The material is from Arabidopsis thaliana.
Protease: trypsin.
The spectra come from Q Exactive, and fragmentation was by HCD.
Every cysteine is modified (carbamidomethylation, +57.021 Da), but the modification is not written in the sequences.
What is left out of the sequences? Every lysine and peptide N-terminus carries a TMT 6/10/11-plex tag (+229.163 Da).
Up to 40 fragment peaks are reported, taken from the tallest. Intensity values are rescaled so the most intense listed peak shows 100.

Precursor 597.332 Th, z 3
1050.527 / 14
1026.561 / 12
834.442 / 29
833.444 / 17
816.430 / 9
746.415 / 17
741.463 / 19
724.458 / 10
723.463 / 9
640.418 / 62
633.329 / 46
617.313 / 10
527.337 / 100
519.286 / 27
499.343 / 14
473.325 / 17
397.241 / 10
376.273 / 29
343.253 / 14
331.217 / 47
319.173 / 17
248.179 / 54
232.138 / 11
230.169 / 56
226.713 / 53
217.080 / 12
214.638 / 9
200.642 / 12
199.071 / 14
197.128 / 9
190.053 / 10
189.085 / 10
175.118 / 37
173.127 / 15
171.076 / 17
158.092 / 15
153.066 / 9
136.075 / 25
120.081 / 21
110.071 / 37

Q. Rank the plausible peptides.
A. TPVLTSESLNSISGR
Estimated probability: 0.99
Could also be: none

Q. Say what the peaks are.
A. 175.118 = y1 | 232.138 = y2 | 319.173 = y3 | 519.286 = y5 | 633.329 = y6 | 746.415 = y7 | 833.444 = y8 | 331.217 = b1 | 527.337 = b3 | 640.418 = b4 | 741.463 = b5 | 158.092 = y1-17 | 723.463 = b5-18 | 1026.561 = b8-18 | 499.343 = a3 | 171.076 = int. TS-18 | 189.085 = int. TS | 197.128 = int. PV | 199.071 = int. SE-18 | 217.080 = int. SE | 230.169 = cleaved tag

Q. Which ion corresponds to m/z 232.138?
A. The peak at m/z 232.138 is the ion y2, which here means the last 2 residues (GR), charge 1+.